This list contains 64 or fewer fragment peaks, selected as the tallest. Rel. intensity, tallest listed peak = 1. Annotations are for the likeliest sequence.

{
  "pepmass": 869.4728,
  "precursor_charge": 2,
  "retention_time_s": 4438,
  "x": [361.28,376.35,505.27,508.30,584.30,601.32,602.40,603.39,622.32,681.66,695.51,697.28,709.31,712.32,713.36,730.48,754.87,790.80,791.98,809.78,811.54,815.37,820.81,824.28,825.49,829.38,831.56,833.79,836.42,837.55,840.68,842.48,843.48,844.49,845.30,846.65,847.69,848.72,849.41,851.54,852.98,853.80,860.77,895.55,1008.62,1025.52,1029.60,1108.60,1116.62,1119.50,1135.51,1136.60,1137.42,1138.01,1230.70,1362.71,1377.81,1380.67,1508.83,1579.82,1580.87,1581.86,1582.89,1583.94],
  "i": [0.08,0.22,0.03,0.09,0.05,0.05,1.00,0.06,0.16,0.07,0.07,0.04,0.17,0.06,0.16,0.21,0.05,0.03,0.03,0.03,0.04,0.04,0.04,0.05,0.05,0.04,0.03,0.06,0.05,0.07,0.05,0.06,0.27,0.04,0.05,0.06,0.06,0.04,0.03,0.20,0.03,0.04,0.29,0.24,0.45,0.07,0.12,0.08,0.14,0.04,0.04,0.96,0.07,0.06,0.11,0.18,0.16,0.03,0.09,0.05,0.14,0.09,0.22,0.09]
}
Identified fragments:
y3 602.40
b7 1136.60
b6 1008.62
precursor-H2O²⁺ 860.77
y5 843.48
b5 895.55
y1 376.35
y4 730.48
b9 1362.71
b4 709.31
y9 1377.81
b3 622.32
y4-NH3 713.36
y7 1116.62
y6 1029.60
y8 1230.70
b2 508.30
a7 1108.60
b1 361.28
b7 iso1 1137.42
y3 iso1 603.39
y5-H2O 825.49
y3-H2O 584.30
y5 iso1 844.49
b7-NH3 1119.50
y2 505.27
Hits: {"(+229.16)-MFNSWLQPEK(+229.16)": "almost certain"}
PTMs: a TMT 6/10/11-plex tag on the N-terminus and a TMT 6/10/11-plex tag on K10
Molecular formula: C75[13C]8H126N16[15N]2O20S
Mass error: -0.9 ppm
Intensity explained: 70%
Residues the ladder does not order: none

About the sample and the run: Taxon: Mus musculus. Experimental condition: strain: embryonic stem cells; material: cells; extract: CAPTURE2.0 biotin pull-down (biotinylated dCas9 with MIR-targeting sgRNAs). Enzyme: trypsin. MS2 spectra: CID, acquired on Orbitrap Eclipse. Expect fragment mass errors of up to 0.5 m/z.